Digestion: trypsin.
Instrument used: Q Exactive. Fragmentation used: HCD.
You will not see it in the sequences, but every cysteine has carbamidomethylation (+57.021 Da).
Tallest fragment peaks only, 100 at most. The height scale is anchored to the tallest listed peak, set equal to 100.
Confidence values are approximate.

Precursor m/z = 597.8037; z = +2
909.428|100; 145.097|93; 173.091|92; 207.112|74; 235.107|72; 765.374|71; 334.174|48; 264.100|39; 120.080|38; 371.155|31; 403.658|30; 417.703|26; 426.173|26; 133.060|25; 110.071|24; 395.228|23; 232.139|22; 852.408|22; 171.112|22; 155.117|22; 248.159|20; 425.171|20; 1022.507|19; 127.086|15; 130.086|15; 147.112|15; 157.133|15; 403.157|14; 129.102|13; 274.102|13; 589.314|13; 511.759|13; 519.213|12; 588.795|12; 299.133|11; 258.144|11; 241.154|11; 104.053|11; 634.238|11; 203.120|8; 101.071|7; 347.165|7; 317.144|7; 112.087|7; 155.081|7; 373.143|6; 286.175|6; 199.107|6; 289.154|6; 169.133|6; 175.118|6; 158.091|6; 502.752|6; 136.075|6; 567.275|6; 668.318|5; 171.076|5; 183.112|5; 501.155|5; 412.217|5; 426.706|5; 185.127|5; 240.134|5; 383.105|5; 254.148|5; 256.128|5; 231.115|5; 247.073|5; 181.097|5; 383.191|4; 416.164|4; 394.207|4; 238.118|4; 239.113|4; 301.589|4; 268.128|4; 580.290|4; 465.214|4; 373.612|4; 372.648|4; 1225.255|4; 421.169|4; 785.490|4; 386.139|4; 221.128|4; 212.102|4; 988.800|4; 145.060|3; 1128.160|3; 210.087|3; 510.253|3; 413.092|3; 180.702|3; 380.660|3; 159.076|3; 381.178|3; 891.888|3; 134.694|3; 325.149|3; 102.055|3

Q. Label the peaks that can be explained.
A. y1+ +K = 147.112 | y2+ +T = 248.159 | y3+ +F = 395.228 | y4+ +D = 510.253 | y5+ +G = 567.275 | y6+ +T = 668.318 | y7+ +P = 765.374 | y7++ = 383.191 | y8+ +S = 852.408 | y8++ = 426.706 | y9+ +G = 909.428 | y10+ +I = 1022.507 | y10++ = 511.759 | b2+ +TA = 173.091 | b3+ +I = 286.175 | y1-H2O+ = 129.102 | y1-NH3+ = 130.086 | y8-H2O++ = 417.703 | y10-H2O++ = 502.752 | b2-H2O+ = 155.081 | b5-H2O+ = 412.217 | a2+ = 145.097 | precursor-H2O++ = 588.795 | int. GS = 145.060 | int. AI-CO = 157.133 | int. TG = 159.076 | int. IG = 171.112 | int. PT-H2O = 181.097 | int. AI = 185.127 | int. PT = 199.107 | int. PTG-H2O = 238.118 | int. IGS-H2O = 240.134 | int. PTG = 256.128 | int. IGS = 258.144 | int. TGD = 274.102 | int. PTGD = 371.155 | int. TGDF = 421.169 | immonium F = 120.080

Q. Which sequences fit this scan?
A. TAIGSPTGDFTK
Match probability: 99%

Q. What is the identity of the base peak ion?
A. For m/z 909.428, the assignment is y9+: the last 9 residues (GSPTGDFTK), charge 1+.

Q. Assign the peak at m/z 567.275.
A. The ion y5+ gives the peak at m/z 567.275; it corresponds to the last 5 residues (GDFTK), charge 1+.

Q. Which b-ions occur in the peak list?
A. b2 and b3.